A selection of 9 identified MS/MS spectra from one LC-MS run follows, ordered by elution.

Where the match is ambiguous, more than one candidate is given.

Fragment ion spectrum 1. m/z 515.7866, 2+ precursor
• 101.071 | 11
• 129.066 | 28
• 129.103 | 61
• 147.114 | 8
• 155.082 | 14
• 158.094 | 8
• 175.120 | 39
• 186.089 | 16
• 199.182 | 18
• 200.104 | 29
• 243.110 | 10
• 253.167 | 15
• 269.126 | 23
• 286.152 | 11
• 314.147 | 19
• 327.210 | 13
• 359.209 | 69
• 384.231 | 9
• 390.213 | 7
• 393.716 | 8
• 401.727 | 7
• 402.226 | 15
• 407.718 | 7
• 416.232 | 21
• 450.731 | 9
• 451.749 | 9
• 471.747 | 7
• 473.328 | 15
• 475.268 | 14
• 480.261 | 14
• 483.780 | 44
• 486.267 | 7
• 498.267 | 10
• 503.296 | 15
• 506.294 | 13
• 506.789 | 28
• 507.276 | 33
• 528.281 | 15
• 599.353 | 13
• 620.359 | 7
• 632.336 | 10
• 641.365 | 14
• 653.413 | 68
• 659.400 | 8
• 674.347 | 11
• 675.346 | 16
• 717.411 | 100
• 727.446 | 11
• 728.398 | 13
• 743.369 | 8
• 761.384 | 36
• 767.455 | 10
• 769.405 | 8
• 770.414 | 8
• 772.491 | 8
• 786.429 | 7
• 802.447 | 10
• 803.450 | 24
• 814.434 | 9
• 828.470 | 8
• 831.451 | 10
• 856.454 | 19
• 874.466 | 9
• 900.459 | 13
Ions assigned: 175.120: y1 +R, 390.213: y3 +SQ, 503.296: y4 +L, 632.336: y5 +E, 761.384: y6 +E, 528.281: b4, 641.365: b5 +L, 728.398: b6 +S, 856.454: b7 +Q, 158.094: y1-NH3, 286.152: y2-NH3, 486.267: y4-NH3, 743.369: y6-H2O, 900.459: y7-NH3, 450.731: y7-NH3 2+, 253.167: b2-NH3, 507.276: p-NH3 2+, 101.071: immonium Q
Best hit: LREELSQR (almost certain)
Intensity explained: 24%; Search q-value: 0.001; Order not fixed by the main ion series: L1-R2

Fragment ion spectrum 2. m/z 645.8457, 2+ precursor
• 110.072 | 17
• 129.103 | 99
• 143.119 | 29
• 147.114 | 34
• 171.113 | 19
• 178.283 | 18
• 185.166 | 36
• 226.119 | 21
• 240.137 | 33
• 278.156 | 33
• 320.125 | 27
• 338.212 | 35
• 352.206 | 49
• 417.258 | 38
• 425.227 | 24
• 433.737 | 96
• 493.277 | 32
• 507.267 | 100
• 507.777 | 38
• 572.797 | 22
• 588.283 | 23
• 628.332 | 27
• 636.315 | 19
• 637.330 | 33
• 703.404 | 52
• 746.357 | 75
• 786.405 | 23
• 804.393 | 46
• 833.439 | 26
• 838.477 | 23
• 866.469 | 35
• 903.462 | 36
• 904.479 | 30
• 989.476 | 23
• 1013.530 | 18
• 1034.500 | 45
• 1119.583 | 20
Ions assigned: 147.114: y1 +K, 278.156: y2 +M, 425.227: y3 +F, 588.283: y4 +Y, 703.404: b6, 352.206: b6 2+, 866.469: b7 +Y, 433.737: b7 2+, 1013.530: b8 +F, 507.267: b8 2+, 572.797: b9 2+ +M, 129.103: y1-H2O, 838.477: a7, 637.330: p-NH3 2+, 110.072: immonium H
Best hit: VVRNPHYFMK (highly likely)
Intensity explained: 49%; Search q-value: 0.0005; Order not fixed by the main ion series: V1-H6

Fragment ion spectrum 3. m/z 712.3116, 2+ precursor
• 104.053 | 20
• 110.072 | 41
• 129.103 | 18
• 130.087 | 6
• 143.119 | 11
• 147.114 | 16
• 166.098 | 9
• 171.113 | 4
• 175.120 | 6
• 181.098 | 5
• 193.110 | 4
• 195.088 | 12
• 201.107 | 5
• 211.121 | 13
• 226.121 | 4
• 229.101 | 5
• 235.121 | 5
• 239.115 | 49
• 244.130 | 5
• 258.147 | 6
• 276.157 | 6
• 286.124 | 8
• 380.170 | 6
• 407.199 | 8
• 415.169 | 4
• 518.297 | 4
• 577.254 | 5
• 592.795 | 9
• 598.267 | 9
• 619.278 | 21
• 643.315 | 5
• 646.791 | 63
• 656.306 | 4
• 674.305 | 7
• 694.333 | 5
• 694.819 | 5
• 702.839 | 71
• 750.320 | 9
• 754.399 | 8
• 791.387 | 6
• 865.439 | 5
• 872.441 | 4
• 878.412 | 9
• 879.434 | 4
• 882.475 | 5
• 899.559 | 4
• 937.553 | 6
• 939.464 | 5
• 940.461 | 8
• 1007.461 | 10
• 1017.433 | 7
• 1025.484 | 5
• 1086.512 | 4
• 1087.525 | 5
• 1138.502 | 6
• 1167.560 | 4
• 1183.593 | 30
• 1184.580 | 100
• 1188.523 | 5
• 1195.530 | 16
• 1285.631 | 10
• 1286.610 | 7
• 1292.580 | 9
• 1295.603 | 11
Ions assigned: 147.114: y1 +K, 276.157: y2 +E, 407.199: y3 +M, 619.278: y5 +PD, 750.320: y6 +M, 878.412: y7 +K, 1007.461: y8 +E, 1138.502: y9 +M, 1195.530: y10 +G, 598.267: y10 2+, 1292.580: y11 +P, 646.791: y11 2+, 229.101: b2 +MP, 286.124: b3 +G, 674.305: b6 +MEK, 1017.433: b9 +MPD, 129.103: y1-H2O, 130.087: y1-NH3, 258.147: y2-H2O, 201.107: a2, 415.169: int. PGME, 104.053: immonium M
Best hit: MPGMEKMPDMEK (almost certain)
Intensity explained: 34%; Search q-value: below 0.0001; Order not fixed by the main ion series: P8-D9

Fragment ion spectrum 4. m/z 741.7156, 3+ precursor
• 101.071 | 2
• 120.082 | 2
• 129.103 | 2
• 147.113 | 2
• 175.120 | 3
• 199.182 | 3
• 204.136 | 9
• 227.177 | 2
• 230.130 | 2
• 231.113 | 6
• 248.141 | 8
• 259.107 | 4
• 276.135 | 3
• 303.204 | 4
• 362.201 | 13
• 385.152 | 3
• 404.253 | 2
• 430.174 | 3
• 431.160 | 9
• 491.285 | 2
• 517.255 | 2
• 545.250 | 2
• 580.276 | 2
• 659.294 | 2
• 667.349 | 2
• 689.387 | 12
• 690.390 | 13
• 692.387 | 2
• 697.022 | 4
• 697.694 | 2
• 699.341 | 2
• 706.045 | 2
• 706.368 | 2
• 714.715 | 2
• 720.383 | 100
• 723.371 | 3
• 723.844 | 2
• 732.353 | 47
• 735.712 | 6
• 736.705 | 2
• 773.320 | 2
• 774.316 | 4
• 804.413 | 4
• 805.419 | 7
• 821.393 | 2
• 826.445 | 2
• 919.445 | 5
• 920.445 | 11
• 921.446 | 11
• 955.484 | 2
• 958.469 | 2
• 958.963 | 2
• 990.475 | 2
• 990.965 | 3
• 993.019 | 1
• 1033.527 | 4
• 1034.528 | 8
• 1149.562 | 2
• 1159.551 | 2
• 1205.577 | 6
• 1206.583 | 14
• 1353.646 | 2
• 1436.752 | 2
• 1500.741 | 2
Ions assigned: 175.120: y1 +R, 362.201: y6 2+, 699.341: y12 2+, 227.177: b2 +II, 826.445: b7, 955.484: b8 +E, 1159.551: b10 +GM(+15.99), 580.276: b10 2+, 1500.741: b13 +LID, 706.368: y6-NH3, 821.393: y7-NH3, 667.349: y12-CH4SO 2+, 990.475: y17-NH3 2+, 1436.752: b13-CH4SO, 199.182: a2, 720.383: p-CH4SO 3+, 735.712: p-H2O 3+, 101.071: immonium Q
Best hit: IIQEARDEGM(+15.99)LIDATYGRR (highly likely)
Intensity explained: 38%; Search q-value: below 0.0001; Order not fixed by the main ion series: Q3-D7, G9-M10, L11-D13, A14-R18
Likely also present: QFGDLDDPTSTVGK/2 at m/z 740.36, with 147.113: y1, 204.136: y2, 276.135: b2, 303.204: y3, 404.253: y4, 491.285: y5, 689.387: y7, 804.413: y8, 919.445: y9

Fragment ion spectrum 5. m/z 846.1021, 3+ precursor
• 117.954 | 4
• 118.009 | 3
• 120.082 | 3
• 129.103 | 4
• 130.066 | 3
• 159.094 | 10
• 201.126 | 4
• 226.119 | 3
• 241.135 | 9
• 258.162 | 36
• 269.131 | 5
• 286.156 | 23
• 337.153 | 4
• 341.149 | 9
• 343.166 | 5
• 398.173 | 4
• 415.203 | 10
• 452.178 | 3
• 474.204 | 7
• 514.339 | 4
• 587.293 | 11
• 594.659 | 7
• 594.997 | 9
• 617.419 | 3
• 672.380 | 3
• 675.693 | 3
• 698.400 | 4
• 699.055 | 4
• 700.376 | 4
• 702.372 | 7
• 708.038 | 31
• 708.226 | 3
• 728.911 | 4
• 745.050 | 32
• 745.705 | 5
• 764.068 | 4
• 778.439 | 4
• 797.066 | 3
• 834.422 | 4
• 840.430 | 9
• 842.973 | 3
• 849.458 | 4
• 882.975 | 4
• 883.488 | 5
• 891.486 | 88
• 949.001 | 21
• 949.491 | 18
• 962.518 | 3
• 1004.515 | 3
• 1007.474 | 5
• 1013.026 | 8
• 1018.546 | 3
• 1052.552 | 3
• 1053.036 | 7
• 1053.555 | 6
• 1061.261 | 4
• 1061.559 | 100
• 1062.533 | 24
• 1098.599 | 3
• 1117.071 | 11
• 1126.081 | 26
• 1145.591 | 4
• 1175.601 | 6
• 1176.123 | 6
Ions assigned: 702.372: y5, 728.911: y12 2+, 778.439: y13 2+ +V, 842.973: y14 2+ +E, 891.486: y15 2+ +P, 949.001: y16 2+ +D, 1013.026: y17 2+ +Q, 1061.559: y18 2+ +P, 708.038: y18 3+, 1126.081: y19 2+ +E, 1175.601: y20 2+ +V, 286.156: b2 +WV, 415.203: b3 +E, 882.975: y15-NH3 2+, 1004.515: y17-NH3 2+, 1052.552: y18-H2O 2+, 1053.036: y18-NH3 2+, 1117.071: y19-H2O 2+, 258.162: a2, 840.430: p-NH3 3+, 226.119: int. PQ, 341.149: int. PQD, 159.094: immonium W
Best hit: WVEPQDPEVAKAIELEENRQR (highly likely)
Intensity explained: 63%; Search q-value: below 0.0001; Order not fixed by the main ion series: A10-E16, E17-R21

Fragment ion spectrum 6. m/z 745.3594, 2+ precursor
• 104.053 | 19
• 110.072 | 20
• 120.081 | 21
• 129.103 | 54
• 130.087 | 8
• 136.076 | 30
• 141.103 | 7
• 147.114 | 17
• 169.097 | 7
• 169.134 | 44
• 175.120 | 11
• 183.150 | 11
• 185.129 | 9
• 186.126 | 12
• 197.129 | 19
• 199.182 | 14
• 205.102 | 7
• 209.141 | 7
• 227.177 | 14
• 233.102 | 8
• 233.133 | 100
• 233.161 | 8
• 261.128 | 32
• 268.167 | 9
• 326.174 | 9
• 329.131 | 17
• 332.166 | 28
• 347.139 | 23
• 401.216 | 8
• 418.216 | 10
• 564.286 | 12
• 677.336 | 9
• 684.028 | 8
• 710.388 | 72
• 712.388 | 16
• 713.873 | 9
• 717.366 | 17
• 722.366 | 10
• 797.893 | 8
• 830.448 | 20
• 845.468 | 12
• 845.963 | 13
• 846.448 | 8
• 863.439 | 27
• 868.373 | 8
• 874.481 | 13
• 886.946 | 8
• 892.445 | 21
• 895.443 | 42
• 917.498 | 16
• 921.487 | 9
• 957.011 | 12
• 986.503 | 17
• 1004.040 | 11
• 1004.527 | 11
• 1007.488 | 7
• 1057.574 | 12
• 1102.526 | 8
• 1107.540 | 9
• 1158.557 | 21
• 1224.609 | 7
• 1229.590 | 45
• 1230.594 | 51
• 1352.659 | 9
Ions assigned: 147.114: y1 +K, 710.388: y6, 986.503: y8 +FE, 1158.557: y10 +GD, 1229.590: y11 +A, 261.128: b2 +M(+15.99)I, 332.166: b3 +A, 129.103: y1-H2O, 130.087: y1-NH3, 197.129: b2-CH4SO, 268.167: b3-CH4SO, 233.133: a2, 564.286: int. PGFYV, 104.053: immonium M, 120.081: immonium F, 136.076: immonium Y, 1230.594: y11 isotope
Best hit: M(+15.99)IAGDFEPGFYVK (highly likely)
Intensity explained: 48%; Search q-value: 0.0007; Order not fixed by the main ion series: M1-I2, G4-D5, F6-E7, P8-V12

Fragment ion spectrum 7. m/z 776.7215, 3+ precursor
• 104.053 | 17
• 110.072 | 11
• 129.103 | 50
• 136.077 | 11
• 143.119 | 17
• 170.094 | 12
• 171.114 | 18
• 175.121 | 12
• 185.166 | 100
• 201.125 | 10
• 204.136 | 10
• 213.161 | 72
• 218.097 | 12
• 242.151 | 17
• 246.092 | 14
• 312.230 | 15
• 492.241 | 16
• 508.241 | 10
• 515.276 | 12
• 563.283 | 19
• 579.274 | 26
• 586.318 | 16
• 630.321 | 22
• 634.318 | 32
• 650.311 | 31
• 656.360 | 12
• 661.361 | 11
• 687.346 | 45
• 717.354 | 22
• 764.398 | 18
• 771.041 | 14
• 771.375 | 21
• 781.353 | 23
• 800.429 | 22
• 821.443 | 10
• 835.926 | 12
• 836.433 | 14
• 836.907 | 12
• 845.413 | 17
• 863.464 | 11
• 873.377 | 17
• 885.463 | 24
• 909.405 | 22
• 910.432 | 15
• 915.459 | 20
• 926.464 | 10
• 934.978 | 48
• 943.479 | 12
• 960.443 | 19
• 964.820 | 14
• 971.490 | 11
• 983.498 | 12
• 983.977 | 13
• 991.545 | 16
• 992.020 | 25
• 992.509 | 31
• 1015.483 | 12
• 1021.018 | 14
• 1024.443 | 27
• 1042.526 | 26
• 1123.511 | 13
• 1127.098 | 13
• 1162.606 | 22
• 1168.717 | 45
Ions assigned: 175.121: y1 +R, 630.321: y6, 687.346: y7 +G, 800.429: y8 +I, 915.459: y9 +D, 836.907: y16 2+, 171.114: b2 +AV, 242.151: b3 +A, 656.360: b7, 143.119: a2, 771.041: p-NH3 3+, 104.053: immonium M, 771.375: p-NH3 3+ isotope
Best hit: AVAVSDIPAEEM(+15.99)ALDIGPASAER (highly likely)
Intensity explained: 19%; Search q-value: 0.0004; Order not fixed by the main ion series: A1-V2, V4-I7, P8-L14, P18-E22
Likely also present: IVVAYDKTGKPITTHDLEVDGAMAAWM(+15.99)R/4 at m/z 776.90, with 213.161: b2, 312.230: b3, 508.241: y3, 579.274: y4, 650.311: y5, 661.361: b6, 781.353: y6, 1024.443: y9, 1123.511: y10

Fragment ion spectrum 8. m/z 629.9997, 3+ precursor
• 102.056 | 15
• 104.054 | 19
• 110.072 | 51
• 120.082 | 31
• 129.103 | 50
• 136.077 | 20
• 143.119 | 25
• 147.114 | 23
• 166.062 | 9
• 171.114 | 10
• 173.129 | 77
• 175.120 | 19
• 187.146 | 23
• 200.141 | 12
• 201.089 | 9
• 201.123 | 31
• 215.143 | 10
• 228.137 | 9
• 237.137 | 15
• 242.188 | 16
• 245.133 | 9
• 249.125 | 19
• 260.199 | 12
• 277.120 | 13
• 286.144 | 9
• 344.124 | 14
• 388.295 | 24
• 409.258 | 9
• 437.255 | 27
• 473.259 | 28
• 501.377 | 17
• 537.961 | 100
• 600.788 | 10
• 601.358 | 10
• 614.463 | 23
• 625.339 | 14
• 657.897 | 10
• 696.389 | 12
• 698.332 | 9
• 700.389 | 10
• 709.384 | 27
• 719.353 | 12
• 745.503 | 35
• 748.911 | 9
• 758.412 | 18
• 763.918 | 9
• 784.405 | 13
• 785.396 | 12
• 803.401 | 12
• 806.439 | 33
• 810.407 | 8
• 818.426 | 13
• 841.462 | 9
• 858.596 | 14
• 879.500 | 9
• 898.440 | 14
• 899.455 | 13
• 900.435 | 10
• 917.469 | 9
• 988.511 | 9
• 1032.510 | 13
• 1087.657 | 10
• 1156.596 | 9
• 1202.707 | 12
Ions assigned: 175.120: y1 +R, 625.339: y5, 696.389: y6 +A, 709.384: y12 2+, 806.439: y14 2+ +PP, 537.961: y14 3+, 277.120: b2 +FE, 748.911: y13-H2O 2+, 784.405: b14-NH3 2+, 249.125: a2, 102.056: immonium E, 110.072: immonium H, 120.082: immonium F
Best hit: FEPPHTIEQIAHLAER (highly likely)
Intensity explained: 30%; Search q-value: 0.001; Order not fixed by the main ion series: F1-E2, H5-I10, H12-E15
Likely also present: SIVHPSYNSNTLNNDIMLIKLK/4 at m/z 629.34, with 147.114: y1, 201.123: b2, 260.199: y2, 388.295: y3, 437.255: b4, 501.377: y4, 614.463: y5, 745.503: y6, 1087.657: y9

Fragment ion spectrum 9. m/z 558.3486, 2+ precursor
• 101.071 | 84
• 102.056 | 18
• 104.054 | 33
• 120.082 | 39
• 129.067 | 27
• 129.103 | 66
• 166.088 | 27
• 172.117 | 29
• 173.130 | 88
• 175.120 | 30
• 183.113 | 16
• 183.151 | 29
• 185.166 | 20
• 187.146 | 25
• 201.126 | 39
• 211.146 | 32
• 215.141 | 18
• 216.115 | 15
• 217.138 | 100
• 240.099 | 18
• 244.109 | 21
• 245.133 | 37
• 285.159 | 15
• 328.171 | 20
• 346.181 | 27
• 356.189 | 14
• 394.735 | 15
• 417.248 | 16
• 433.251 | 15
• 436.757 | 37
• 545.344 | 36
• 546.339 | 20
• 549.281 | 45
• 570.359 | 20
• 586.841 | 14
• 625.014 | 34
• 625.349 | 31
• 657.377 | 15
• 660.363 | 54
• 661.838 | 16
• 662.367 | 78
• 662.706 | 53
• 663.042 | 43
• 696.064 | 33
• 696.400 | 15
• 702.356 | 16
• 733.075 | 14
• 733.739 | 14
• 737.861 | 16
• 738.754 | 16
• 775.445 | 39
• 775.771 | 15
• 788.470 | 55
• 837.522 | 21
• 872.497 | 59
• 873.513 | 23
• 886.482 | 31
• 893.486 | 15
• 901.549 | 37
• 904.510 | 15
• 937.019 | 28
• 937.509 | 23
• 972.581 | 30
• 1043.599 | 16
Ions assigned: 166.088: y1 +F, 433.251: y4 +PGL, 546.339: y5 +I, 901.549: y9, 215.141: b2 +LT, 570.359: b6, 837.522: b9 +IPG, 187.146: a2, 120.082: immonium F
Best hit: LTGGLKIPGLF (highly likely)
Intensity explained: 11%; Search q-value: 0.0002; Order not fixed by the main ion series: L1-T2, G3-K6, P8-G9
Likely also present: MITVQQVITDRDTLAQALKDKIER/5 at m/z 557.91, with 175.120: y1, 245.133: b2, 346.181: b3, 417.248: y3, 545.344: y4, 788.470: y6

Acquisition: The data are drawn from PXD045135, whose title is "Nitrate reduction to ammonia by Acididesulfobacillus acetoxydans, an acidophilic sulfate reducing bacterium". The sample derives from Acididesulfobacillus acetoxydans. Sample details: strain: DSM 29876; material: cells; medium: anoxic basal medium with glycerol and yeast extract; time: mid-exponential phase; treatment: nitrate as electron acceptor (20 mM nitrate). The proteins were cleaved with trypsin. How were the spectra acquired? On Orbitrap Exploris 480, using HCD.